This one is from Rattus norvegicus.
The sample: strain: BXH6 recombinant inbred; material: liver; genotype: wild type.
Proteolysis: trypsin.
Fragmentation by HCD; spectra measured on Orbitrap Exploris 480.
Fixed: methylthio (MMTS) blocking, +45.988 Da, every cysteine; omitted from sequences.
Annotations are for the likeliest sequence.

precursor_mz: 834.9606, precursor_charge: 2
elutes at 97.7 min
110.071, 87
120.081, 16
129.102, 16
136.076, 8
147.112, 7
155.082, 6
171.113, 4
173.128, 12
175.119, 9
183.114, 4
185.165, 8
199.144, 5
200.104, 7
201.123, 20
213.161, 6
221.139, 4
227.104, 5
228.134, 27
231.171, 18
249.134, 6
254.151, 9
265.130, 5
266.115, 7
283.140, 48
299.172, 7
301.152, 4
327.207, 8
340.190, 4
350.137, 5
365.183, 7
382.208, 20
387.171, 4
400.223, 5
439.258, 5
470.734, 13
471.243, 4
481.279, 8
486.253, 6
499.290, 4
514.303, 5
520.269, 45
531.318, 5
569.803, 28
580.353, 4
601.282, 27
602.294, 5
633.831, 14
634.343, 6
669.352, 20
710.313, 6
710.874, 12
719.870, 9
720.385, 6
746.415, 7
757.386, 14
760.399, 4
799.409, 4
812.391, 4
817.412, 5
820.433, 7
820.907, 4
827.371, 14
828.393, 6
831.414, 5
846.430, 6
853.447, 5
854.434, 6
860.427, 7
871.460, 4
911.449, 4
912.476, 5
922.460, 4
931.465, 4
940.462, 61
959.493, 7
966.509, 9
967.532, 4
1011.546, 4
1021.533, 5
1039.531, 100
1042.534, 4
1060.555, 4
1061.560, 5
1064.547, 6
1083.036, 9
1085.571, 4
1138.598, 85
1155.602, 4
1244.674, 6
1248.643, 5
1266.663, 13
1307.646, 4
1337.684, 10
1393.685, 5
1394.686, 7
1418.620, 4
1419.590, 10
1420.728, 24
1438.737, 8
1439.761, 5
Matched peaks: 173.128 int. TV-CO | 183.114 int. TV-H2O | 199.144 int. VV | 200.104 int. QA | 201.123 int. TV | 213.161 y2-H2O+ | 227.104 b2-NH3+ | 228.134 int. VQ | 231.171 y2+ | 283.140 int. QAT-H2O | 299.172 int. VQA | 301.152 int. QAT | 340.190 b3-NH3+ | 439.258 int. PEIV | 470.734 b8++ | 486.253 b4+ | 520.269 b9++ | 531.318 y5+ | 569.803 b10++ | 601.282 b5+ | 633.831 b11++ | 669.352 b12++ | 710.874 b13-H2O++ | 719.870 b13++ | 760.399 b14-H2O++ | 827.371 b7+ | 922.460 b8-H2O+ | 940.462 b8+ | 1039.531 b9+ | 1138.598 b10+ | 1248.643 b11-H2O+ | 1266.663 b11+ | 1337.684 b12+ | 1420.728 b13-H2O+ | 1438.737 b13+
Top candidate: KDIEDPEIVVQATVL [very strong, 99%]
Elemental formula: C74H125N17O26
Theoretical neutral mass: 1667.8982 Da
Precursor error: +5.1 ppm
Share of listed intensity explained: 58%
Bond coverage: 9 of 14
Neutral mass: 1667.907 Da
Order taken from the database: K1-E4, P6-E7, V14-L15